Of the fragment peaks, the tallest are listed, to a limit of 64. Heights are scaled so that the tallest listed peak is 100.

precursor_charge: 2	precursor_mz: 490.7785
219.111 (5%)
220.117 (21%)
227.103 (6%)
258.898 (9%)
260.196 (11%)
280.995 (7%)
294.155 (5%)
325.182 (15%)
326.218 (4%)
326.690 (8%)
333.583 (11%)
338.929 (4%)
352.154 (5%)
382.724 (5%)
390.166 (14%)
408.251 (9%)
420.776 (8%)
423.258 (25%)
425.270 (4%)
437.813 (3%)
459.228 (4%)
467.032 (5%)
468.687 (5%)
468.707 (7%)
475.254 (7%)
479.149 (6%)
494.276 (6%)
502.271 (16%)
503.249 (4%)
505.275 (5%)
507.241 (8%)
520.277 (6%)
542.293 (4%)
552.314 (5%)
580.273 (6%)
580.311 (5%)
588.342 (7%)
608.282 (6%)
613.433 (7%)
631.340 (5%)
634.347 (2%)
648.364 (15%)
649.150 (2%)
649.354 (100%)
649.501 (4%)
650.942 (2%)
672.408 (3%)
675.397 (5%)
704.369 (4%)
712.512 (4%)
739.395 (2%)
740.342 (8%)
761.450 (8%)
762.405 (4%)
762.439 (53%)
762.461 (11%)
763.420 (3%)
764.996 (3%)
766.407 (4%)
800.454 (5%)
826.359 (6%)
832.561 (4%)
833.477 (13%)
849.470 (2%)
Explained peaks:
260.196 → y2
423.258 → y3
649.354 → y5
325.182 → y5(2+)
762.439 → y6
833.477 → y7
219.111 → b2
390.166 → int. PQ[Deamidated]Y
503.249 → int. LPQ[Deamidated]Y
Possible identities:
* FALPQ[Deamidated]YLK - 98%
Calculated monoisotopic mass: 979.5379 Da
Explained intensity: 42%
Bonds covered: 5 of 7
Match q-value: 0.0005
Species: Bos taurus
Order not shown by the fragments: P4-Q5, L7-K8

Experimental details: Taxon: Brucella abortus. Recorded for this sample: material: cell lysate; extract: Strep-tag affinity pull-down of MpcA (MagStrep XT beads). The protein sample was treated with trypsin for digestion. The data come from timsTOF Pro.